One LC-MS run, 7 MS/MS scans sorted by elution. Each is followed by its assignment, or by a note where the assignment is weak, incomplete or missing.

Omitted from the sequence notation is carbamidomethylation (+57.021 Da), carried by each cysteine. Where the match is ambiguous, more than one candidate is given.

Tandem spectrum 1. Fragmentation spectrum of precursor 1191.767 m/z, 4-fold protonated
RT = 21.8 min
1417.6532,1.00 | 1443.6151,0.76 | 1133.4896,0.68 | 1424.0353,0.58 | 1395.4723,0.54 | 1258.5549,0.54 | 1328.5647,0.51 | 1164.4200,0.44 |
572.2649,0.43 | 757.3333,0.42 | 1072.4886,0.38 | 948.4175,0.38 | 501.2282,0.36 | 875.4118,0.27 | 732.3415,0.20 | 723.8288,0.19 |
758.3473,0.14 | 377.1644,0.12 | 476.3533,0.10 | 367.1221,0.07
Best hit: no peptide assigned
Measured neutral mass: 4763.039 Da

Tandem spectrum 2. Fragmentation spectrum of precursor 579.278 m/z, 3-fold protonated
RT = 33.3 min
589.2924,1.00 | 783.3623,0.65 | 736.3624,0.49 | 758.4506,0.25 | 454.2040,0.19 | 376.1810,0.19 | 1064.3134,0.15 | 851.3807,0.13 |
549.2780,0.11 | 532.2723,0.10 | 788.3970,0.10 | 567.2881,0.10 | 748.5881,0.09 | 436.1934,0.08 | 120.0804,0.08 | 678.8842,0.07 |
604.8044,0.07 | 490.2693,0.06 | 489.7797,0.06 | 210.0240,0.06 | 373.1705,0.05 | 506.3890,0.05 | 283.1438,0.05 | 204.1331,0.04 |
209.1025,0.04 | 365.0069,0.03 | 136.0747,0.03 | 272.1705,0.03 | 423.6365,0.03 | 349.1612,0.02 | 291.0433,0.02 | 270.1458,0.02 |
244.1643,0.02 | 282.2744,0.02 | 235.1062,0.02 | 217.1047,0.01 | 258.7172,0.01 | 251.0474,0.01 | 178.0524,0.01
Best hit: not identified
Measured neutral mass: 1734.812 Da

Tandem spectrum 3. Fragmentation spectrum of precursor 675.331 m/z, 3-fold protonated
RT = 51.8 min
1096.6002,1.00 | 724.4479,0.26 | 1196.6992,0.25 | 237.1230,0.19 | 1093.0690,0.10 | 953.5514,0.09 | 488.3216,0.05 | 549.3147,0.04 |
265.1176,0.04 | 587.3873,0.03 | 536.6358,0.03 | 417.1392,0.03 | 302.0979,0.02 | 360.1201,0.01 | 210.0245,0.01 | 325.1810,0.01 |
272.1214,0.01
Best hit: none found
Measured neutral mass: 2022.971 Da

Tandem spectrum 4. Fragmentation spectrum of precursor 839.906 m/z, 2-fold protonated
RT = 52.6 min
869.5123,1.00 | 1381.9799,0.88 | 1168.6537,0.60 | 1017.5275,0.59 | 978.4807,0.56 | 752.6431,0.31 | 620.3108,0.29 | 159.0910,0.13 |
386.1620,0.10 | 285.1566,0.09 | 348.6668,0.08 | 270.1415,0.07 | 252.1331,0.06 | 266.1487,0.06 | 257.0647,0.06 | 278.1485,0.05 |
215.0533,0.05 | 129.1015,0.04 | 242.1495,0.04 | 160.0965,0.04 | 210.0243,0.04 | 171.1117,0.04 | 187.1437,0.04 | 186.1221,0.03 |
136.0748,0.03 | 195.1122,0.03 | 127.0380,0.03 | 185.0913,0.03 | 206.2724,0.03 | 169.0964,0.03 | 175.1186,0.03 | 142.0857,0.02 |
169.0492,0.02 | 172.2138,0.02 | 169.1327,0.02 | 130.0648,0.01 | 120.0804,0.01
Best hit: unknown
Measured neutral mass: 1677.797 Da

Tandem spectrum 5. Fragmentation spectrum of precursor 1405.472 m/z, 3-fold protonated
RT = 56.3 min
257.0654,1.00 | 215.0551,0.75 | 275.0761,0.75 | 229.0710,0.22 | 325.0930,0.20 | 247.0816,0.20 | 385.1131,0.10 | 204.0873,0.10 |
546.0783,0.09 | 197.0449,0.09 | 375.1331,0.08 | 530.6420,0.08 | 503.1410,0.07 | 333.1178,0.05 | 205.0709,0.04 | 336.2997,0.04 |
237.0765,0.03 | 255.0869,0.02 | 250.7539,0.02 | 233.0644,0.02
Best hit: no confident match
Measured neutral mass: 4213.394 Da

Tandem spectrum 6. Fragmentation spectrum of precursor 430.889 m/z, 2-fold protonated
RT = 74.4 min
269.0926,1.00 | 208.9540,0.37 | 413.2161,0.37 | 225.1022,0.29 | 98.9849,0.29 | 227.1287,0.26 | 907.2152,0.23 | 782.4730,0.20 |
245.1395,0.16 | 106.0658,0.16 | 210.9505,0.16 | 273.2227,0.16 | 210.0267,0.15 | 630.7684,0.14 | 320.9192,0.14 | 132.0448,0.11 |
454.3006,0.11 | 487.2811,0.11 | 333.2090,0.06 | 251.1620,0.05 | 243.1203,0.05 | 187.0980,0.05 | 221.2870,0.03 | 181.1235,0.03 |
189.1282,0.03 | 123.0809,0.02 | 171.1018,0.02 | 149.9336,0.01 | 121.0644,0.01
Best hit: not identified
Measured neutral mass: 859.763 Da

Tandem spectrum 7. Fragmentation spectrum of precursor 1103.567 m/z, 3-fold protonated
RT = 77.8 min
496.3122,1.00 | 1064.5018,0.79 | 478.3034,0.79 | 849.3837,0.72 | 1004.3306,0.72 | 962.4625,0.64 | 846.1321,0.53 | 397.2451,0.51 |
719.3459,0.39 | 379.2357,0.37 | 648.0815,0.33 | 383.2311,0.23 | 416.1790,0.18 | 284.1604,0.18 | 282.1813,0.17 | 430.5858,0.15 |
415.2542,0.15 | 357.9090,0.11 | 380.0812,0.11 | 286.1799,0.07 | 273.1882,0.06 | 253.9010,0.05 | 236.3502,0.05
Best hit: unassigned
Measured neutral mass: 3307.679 Da

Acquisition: The sample was taken from Clavibacter nebraskensis NCPPB 2581. Secretomes of a highly aggressive and a weakly aggressive Clavibacter nebraskensis strain were compared after growth in host (corn) and non-host (tomato) xylem sap. The design crosses two strains with two xylem sap media, with biological replicates, analysed by bottom-up proteomics. Sample conditions: material: bacterial secretome; strain: DOAB232 (weakly aggressive); medium: tomato xylem sap (non-host). Proteolytic enzyme: trypsin. Instrument of acquisition: Q Exactive.